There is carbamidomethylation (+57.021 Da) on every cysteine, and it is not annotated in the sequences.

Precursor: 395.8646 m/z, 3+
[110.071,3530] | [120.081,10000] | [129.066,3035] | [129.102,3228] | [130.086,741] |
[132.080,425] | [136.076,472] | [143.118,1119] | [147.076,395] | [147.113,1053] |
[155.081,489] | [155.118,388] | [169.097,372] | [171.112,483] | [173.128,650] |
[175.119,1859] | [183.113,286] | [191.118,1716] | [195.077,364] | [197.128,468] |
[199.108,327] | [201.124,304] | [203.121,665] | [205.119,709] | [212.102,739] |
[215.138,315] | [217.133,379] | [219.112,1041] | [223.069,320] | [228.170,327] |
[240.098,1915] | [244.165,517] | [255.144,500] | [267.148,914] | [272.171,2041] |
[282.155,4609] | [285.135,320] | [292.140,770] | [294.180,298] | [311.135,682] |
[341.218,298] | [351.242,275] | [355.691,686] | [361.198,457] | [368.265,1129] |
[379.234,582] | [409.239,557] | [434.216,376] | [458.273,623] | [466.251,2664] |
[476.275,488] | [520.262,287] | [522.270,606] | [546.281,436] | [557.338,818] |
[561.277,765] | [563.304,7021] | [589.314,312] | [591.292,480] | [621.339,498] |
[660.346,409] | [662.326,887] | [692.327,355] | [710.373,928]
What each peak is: 175.12 -> y1+ +R | 272.17 -> y2+ +P | 205.12 -> y3++ +H | 466.25 -> y4+ +G | 563.30 -> y5+ +P | 282.16 -> y5++ | 710.37 -> y6+ +F | 355.69 -> y6++ | 255.14 -> y2-NH3+ | 546.28 -> y5-NH3+ | 520.26 -> y9-NH3++ | 240.10 -> b2-H2O+ | 311.14 -> b3-H2O+ | 155.08 -> internal PG | 191.12 -> internal AF-CO | 219.11 -> internal AF | 292.14 -> internal PGH | 110.07 -> immonium H | 120.08 -> immonium F
Top candidate: EQAFFPGHPR (almost certain)
PTMs: none
Calculated mass: 1184.5727 Da
Precursor mass error: -0.6 ppm
Matched intensity: 59%
Bonds covered: 6 of 9
Protein's organism: Mus musculus
Order taken from the database: E1-F4

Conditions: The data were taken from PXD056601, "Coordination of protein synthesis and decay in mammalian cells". Taxonomy: Mus musculus. FASP digestion (TCEP reduction, iodoacetamide alkylation, trypsin/LysC), C18 StageTip desalting; nanoLC on 50 cm C18 column, 150 min gradient, Orbitrap Exploris 480, data-dependent HCD acquisition, label-free quantification. Digestion was done with trypsin. Fragmentation was carried out by HCD, with Orbitrap Exploris 480 as the instrument.